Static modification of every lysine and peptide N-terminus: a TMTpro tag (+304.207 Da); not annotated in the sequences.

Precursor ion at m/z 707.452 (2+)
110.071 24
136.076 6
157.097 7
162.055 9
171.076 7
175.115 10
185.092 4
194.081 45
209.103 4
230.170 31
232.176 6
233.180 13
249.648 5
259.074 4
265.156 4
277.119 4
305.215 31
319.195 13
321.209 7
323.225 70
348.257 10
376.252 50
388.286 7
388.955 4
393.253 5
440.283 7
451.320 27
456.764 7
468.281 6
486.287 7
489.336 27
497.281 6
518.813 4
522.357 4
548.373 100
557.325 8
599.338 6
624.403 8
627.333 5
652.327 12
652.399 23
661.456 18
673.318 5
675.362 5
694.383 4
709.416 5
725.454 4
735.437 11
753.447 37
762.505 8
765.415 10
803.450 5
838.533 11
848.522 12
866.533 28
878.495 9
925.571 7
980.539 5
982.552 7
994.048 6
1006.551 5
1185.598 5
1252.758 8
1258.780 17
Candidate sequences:
1. ALYTLPK 0.99
Share of listed intensity explained: 48%; Bond coverage: 6 of 6; Species: Mus musculus; Observed mass: 1412.889 Da
Fragment assignments:
110.071 24 ?
136.076 6 immonium Y
157.097 7 ?
162.055 9 ?
171.076 7 ?
175.115 10 ?
185.092 4 ?
194.081 45 ?
209.103 4 ?
230.170 31 ?
232.176 6 ?
233.180 13 ?
249.648 5 ?
259.074 4 ?
265.156 4 ?
277.119 4 ?
305.215 31 tag ion
319.195 13 ?
321.209 7 ?
323.225 70 ?
348.257 10 a1
376.252 50 b1
388.286 7 ?
388.955 4 ?
393.253 5 ?
440.283 7 ?
451.320 27 y1
456.764 7 ?
468.281 6 ?
486.287 7 ?
489.336 27 b2
497.281 6 ?
518.813 4 ?
522.357 4 ?
548.373 100 y2
557.325 8 ?
599.338 6 ?
624.403 8 a3
627.333 5 ?
652.327 12 ?
652.399 23 b3
661.456 18 y3
673.318 5 ?
675.362 5 ?
694.383 4 ?
709.416 5 ?
725.454 4 a4
735.437 11 b4-H2O
753.447 37 b4
762.505 8 y4
765.415 10 ?
803.450 5 ?
838.533 11 a5
848.522 12 b5-H2O
866.533 28 b5
878.495 9 ?
925.571 7 y5
980.539 5 ?
982.552 7 ?
994.048 6 ?
1006.551 5 ?
1185.598 5 ?
1252.758 8 ?
1258.780 17 ?

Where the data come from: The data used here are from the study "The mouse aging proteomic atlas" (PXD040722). The sample was sourced from Mus musculus. The sample: strain: C57BL/6J; genotype: wild type; mixed in run: ages 6, 15, 24 and 30 months. For digestion, trypsin was used. Analysis was carried out on Orbitrap Fusion Lumos.